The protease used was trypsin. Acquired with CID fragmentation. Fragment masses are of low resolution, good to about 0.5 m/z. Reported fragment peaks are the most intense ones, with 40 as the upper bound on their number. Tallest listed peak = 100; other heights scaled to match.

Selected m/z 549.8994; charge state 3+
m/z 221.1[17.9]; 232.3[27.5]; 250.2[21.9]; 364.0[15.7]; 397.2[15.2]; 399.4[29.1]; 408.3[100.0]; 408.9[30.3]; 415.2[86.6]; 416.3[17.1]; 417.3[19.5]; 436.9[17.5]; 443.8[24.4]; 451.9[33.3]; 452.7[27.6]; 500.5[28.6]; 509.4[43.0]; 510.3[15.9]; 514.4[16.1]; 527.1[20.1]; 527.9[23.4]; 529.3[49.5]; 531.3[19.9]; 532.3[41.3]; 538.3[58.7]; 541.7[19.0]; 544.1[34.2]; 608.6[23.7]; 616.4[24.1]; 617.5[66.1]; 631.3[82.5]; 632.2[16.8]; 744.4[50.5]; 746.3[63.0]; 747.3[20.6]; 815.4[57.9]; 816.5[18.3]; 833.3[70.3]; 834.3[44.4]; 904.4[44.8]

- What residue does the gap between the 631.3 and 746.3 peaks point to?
  Observed difference: 115.0. Matching residue: aspartate (D). Residue mass: 115.0.

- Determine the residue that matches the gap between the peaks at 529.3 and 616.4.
  Taking the difference yields 87.1, in agreement with serine (S), residue mass 87.0.

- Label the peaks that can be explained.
  221.1 [y2+] | 415.2 [y4+] | 631.3 [y6+] | 746.3 [y7+] | 833.3 [y8+] | 417.3 [y8++] | 904.4 [y9+] | 529.3 [b5+] | 616.4 [b6+] | 744.4 [b7+] | 815.4 [b8+] | 408.3 [b8++] | 451.9 [b9++] | 509.4 [b10++] | 617.5 [b12++] | 397.2 [y4-H2O+] | 399.4 [b8-H2O++] | 500.5 [b10-H2O++] | 416.3 [y4+ 13C] | 632.2 [y6+ 13C] | 747.3 [y7+ 13C] | 816.5 [b8+ 13C] | 834.3 [y8+ 13C]

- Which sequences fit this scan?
  RGVSESQASDSEGHSD
Conf.: firm, 99%

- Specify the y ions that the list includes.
  y2, y4, y6, y7, y8 and y9.

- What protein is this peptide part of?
  Filaggrin (Q61570), residues 44 to 59; number of other genes with the same peptide: 2.

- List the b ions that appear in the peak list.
  b5, b6, b7, b8, b9, b10 and b12.